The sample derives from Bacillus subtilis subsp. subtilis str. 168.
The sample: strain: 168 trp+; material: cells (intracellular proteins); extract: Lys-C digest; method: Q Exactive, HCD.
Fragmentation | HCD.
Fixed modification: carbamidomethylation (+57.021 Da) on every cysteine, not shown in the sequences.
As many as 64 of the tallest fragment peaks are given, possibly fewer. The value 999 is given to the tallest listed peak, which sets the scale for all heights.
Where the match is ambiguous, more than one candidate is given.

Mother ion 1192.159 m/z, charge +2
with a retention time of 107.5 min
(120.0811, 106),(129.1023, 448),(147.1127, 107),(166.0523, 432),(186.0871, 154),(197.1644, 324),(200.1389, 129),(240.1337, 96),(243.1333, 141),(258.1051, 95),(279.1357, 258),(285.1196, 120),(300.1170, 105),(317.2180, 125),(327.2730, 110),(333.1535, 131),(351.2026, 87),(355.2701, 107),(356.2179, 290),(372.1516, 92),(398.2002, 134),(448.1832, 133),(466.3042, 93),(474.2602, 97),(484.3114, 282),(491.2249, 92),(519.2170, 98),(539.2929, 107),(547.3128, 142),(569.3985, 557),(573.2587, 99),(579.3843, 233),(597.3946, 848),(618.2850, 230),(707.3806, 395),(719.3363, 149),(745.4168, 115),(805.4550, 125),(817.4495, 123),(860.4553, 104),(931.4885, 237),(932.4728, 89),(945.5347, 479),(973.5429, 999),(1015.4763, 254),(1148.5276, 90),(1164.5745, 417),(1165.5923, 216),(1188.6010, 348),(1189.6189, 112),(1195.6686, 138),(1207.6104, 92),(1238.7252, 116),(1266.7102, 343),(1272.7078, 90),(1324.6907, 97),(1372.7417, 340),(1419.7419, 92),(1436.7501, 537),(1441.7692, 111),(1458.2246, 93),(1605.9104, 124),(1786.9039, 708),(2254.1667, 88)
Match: KLLEIPSDVTVTLNDNNTVAVK
Estimated confidence: 0.90
Modifications: none | Elemental formula: C104H179N27O36 | Calculated monoisotopic mass: 2382.3006 Da | Intensity explained: 33% | From protein: Large ribosomal subunit protein uL6 (rplF, P46898) | Taxon: Bacillus subtilis | Neutral mass: 2382.303 Da
Ions assigned:
(120.0811, 106) = ?,(129.1023, 448) = y1-H2O,(147.1127, 107) = y1,(166.0523, 432) = ?,(186.0871, 154) = ?,(197.1644, 324) = ?,(200.1389, 129) = ?,(240.1337, 96) = ?,(243.1333, 141) = ?,(258.1051, 95) = ?,(279.1357, 258) = ?,(285.1196, 120) = ?,(300.1170, 105) = PSD internal,(317.2180, 125) = y3,(327.2730, 110) = a3,(333.1535, 131) = ?,(351.2026, 87) = ?,(355.2701, 107) = b3,(356.2179, 290) = LLE internal,(372.1516, 92) = ?,(398.2002, 134) = ?,(448.1832, 133) = ?,(466.3042, 93) = b4-H2O,(474.2602, 97) = ?,(484.3114, 282) = b4,(491.2249, 92) = ?,(519.2170, 98) = ?,(539.2929, 107) = ?,(547.3128, 142) = ?,(569.3985, 557) = a5,(573.2587, 99) = ?,(579.3843, 233) = b5-H2O,(597.3946, 848) = b5,(618.2850, 230) = ?,(707.3806, 395) = ?,(719.3363, 149) = ?,(745.4168, 115) = y7,(805.4550, 125) = ?,(817.4495, 123) = ?,(860.4553, 104) = y8,(931.4885, 237) = ?,(932.4728, 89) = ?,(945.5347, 479) = ?,(973.5429, 999) = ?,(1015.4763, 254) = ?,(1148.5276, 90) = ?,(1164.5745, 417) = ?,(1165.5923, 216) = ?,(1188.6010, 348) = y11,(1189.6189, 112) = ?,(1195.6686, 138) = ?,(1207.6104, 92) = ?,(1238.7252, 116) = ?,(1266.7102, 343) = ?,(1272.7078, 90) = ?,(1324.6907, 97) = ?,(1372.7417, 340) = ?,(1419.7419, 92) = ?,(1436.7501, 537) = ?,(1441.7692, 111) = ?,(1458.2246, 93) = ?,(1605.9104, 124) = ?,(1786.9039, 708) = y17,(2254.1667, 88) = ?